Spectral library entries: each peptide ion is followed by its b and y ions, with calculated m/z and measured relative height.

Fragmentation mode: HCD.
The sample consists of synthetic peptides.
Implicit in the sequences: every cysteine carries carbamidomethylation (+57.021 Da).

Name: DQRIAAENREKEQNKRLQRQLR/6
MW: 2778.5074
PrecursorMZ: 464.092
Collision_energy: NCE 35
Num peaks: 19
175.119 41 y1
200.601 32 b3^2
244.093 14 b2
288.203 5 y2
366.572 9 y8^3
400.194 100 b3
404.586 5 y9^3
407.256 9 y6^2
416.262 9 y3
447.272 77 y10^3
490.287 18 y11^3
513.278 32 b4
532.985 23 y12^3
575.999 14 y13^3
584.315 14 b5
655.352 9 b6
666.047 5 y15^3
732.740 5 y17^3
756.419 9 y18^3

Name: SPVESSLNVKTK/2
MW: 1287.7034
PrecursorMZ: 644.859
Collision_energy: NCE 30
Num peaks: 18
147.113 14 y1
185.092 42 b2
284.160 34 b3
376.255 21 y3
413.203 29 b4
475.324 6 y4
500.235 6 b5
503.282 5 y9^2
552.817 25 y10^2
589.367 15 y5
601.343 67 y11^2
702.451 12 y6
789.483 25 y7
814.394 6 b8
876.515 79 y8
913.463 5 b9
1005.557 100 y9
1104.626 52 y10

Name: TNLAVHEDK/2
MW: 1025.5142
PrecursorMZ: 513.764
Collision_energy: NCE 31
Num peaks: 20
147.113 9 y1
216.098 100 b2
262.140 13 y2
314.158 2 y5^2
329.182 22 b3
349.677 2 y6^2
383.198 7 b7^2
391.182 13 y3
400.219 8 b4
406.219 10 y7^2
463.241 9 y8^2
499.287 2 b5
528.241 48 y4
627.310 46 y5
636.346 2 b6
698.347 80 y6
765.389 3 b7
811.431 61 y7
880.416 3 b8
925.474 8 y8

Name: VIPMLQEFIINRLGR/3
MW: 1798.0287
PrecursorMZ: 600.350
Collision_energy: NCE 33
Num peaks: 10
175.119 3 y1
213.160 7 b2
345.224 1 y3
494.806 6 y8^2
559.327 9 y9^2
623.357 24 y10^2
679.899 58 y11^2
745.419 38 y12^2
793.945 100 y13^2
988.605 1 y8

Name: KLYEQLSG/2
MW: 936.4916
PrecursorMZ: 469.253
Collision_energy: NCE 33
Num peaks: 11
163.071 100 y2
242.186 8 b2
267.650 2 b4^2
276.155 5 y3
331.679 5 b5^2
388.221 3 b6^2
405.250 18 b3
431.737 3 b7^2
534.292 25 b4
662.351 53 b5
775.435 25 b6